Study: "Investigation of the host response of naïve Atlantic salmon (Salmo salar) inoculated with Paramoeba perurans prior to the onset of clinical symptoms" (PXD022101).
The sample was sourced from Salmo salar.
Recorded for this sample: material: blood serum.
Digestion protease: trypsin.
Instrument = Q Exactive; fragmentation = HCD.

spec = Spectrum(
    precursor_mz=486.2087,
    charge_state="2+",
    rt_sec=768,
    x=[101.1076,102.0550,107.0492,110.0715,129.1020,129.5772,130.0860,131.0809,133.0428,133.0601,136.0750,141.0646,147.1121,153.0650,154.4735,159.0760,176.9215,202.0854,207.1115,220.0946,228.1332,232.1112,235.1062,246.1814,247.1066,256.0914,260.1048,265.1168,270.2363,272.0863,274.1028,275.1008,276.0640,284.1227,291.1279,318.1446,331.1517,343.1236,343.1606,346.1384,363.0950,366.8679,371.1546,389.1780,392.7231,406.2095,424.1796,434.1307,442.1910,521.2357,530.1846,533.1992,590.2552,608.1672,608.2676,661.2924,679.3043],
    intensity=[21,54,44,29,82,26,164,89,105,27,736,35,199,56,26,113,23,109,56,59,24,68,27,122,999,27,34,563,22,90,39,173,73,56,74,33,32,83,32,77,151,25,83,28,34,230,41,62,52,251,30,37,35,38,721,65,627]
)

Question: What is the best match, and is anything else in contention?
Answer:
* EYASDC[Carbamidomethyl]VK, probability 99%

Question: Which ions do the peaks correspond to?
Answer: 136.0750 = Imm-Y, 608.2676 = y5, 679.3043 = y6, 265.1168 = a2, 521.2357 = y4, 406.2095 = y3, 147.1121 = y1, 275.1008 = b2-18, 130.0860 = y1-17, 363.0950 = internal SDC[Carbamidomethyl], 246.1814 = y2, 159.0760 = internal AS, 133.0428 = Imm-C(cam), 131.0809 = internal AS-28, 129.1020 = y1-18, 346.1384 = b3-18, 276.0640 = internal DC[Carbamidomethyl], 232.1112 = internal C[Carbamidomethyl]V-28, 661.2924 = y6-18, 434.1307 = internal ASDC[Carbamidomethyl], 207.1115 = internal YA-28, 102.0550 = a1, 274.1028 = internal ASD, 590.2552 = y5-18, 141.0646 = internal AS-18, 260.1048 = internal C[Carbamidomethyl]V, 331.1517 = y6-18^2, 256.0914 = internal ASD-18, 235.1062 = internal YA, 101.1076 = Imm-K

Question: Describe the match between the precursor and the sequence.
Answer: m/z calculated: 486.2106. Resulting error: -3.9 ppm.

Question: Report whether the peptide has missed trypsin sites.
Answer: No site was missed.

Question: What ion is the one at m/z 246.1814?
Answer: m/z: 246.1814 | Ion: y2 | Description: the last 2 residues (VK), charge 1+

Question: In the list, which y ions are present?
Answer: y1, y2, y3, y4, y5 and y6.